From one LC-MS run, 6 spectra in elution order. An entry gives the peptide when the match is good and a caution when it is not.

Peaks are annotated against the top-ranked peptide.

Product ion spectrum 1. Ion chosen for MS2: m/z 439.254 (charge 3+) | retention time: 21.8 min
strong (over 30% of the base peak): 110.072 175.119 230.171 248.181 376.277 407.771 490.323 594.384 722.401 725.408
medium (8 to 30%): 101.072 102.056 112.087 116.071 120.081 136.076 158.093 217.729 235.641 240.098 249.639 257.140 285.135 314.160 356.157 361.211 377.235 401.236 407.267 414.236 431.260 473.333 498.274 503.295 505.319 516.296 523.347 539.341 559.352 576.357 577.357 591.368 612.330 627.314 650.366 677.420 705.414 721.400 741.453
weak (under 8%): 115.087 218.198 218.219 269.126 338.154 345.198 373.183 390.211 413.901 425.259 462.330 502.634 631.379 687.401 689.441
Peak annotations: -
Possible sequences: no peptide assigned

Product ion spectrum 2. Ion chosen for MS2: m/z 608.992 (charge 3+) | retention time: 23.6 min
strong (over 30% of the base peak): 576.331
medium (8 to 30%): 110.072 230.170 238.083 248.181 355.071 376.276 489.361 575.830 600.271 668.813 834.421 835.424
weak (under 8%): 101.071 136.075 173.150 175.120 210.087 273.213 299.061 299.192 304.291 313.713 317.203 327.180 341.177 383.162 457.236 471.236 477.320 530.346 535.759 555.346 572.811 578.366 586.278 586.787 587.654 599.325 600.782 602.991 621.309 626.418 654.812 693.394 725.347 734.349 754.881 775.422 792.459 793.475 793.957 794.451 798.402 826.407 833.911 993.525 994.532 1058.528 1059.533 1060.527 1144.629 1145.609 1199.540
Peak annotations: -
Possible sequences: unidentified

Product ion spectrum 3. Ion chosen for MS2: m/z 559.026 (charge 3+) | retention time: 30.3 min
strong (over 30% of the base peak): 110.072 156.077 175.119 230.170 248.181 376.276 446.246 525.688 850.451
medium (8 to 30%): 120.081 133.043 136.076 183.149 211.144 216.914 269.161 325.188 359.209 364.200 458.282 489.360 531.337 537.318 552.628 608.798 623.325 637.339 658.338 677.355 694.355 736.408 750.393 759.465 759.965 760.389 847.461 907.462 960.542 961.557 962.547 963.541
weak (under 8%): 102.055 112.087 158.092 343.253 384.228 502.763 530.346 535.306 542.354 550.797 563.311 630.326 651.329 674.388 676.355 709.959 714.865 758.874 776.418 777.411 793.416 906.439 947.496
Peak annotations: y1+ at 376.276 | y2+ at 489.360 | b1+ at 359.209 | b5++ at 537.318 | Imm-E at 102.055 | whole tag at 230.170
Possible sequences:
  [+229.1629]-EK[+229.1629]VEELIK[+229.1629], 0.50

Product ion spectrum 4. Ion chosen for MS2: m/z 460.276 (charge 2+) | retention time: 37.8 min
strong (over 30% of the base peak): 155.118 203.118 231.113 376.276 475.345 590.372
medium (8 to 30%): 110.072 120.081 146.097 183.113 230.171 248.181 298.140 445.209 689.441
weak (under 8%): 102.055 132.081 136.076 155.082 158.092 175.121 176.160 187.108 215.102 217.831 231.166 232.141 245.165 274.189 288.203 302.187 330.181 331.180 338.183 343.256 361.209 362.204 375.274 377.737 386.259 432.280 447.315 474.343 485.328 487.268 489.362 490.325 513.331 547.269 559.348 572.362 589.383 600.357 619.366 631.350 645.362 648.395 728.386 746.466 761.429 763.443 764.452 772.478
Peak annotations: -
Possible sequences: no peptide assigned

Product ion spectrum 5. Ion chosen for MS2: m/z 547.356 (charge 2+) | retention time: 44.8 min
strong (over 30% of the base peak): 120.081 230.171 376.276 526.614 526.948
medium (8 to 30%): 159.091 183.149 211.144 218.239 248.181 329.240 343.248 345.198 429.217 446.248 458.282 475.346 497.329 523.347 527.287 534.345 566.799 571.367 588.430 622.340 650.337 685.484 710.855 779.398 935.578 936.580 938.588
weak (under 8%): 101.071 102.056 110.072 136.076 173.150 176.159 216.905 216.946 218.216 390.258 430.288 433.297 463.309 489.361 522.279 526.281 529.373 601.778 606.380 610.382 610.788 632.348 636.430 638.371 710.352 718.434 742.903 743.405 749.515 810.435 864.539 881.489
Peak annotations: -
Possible sequences: unknown

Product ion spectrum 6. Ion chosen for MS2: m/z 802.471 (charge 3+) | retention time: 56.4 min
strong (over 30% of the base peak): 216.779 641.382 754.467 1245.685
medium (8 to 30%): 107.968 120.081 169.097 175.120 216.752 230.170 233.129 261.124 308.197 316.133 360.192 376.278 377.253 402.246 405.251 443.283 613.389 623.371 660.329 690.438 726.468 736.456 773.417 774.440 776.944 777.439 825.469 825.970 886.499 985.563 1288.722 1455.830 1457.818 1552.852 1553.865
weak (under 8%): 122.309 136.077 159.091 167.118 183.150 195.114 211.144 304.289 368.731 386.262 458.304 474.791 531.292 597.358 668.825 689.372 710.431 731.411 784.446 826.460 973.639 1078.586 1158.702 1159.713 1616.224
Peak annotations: -
Possible sequences: unassigned

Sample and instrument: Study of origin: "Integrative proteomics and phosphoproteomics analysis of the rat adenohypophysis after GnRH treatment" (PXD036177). Source species: Rattus norvegicus. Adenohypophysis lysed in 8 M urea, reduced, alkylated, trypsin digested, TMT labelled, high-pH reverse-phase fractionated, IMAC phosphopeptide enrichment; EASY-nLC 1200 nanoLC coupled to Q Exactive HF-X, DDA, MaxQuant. Sample details: material: adenohypophysis; multiplexed conditions: negative control and GnRH (gonadorelin) treated. Digestion enzyme: trypsin. Peptide fragmentation: HCD.